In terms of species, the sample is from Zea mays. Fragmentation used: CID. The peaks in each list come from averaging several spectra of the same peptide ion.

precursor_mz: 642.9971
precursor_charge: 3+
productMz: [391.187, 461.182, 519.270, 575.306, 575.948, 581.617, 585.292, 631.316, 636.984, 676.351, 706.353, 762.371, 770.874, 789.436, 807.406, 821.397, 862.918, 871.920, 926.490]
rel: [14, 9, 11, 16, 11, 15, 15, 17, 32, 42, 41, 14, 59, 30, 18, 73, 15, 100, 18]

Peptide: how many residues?
17 residues.

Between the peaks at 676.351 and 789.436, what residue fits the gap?
With a residue mass of 113.084, leucine or isoleucine (L/I) matches the gap of 113.085.

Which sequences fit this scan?
ALTTEEIDQHLTAISER
Estimated confidence: very high, 99%
Competing matches: none

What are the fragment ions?
y3: 391.187
internal TTEE: 461.182
y9-NH3²⁺: 519.270
y5: 575.306
y15³⁺: 581.617
y10²⁺: 585.292
parent-H2O³⁺: 636.984
y6: 676.351
y12²⁺: 706.353
y13²⁺: 770.874
y7: 789.436
y14²⁺: 821.397
y15-H2O²⁺: 862.918
y15²⁺: 871.920
y8: 926.490